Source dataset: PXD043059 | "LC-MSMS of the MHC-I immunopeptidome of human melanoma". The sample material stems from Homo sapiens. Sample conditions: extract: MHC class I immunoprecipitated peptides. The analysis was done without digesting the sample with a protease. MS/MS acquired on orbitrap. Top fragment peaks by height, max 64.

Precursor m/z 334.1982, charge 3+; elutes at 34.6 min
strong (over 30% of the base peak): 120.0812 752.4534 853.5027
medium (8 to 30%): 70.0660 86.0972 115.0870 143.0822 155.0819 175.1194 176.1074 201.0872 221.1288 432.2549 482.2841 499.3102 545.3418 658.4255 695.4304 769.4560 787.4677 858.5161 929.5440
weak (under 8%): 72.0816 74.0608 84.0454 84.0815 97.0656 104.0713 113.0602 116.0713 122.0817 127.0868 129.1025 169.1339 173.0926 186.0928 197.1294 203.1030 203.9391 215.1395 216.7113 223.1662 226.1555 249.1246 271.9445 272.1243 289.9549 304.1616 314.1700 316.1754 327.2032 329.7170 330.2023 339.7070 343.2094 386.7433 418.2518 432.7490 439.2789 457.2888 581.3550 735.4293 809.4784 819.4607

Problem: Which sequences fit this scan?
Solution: {"AAAEILKER": "firm"}

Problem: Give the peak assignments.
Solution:
ion	m/z
imm(E-H2O)	84.0454
imm(K-NH3)	84.0815
imm(L/I)	86.0972
a2	115.0870
b2	143.0822
y1	175.1194
int. AAE	272.1243
y2	304.1616
int. AEI	314.1700
y5^2	329.7170
y3	432.2549
y4	545.3418
y5	658.4255
y6-H2O	769.4560
y6	787.4677
y8	929.5440

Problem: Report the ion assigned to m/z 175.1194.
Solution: m/z 175.1194 is identified as y1, representing the last residue (R), charge 1+.

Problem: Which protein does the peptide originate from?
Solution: Phosphoribosyl pyrophosphate synthase-associated protein 1 (PRPSAP1, Q14558), residues 267 to 275.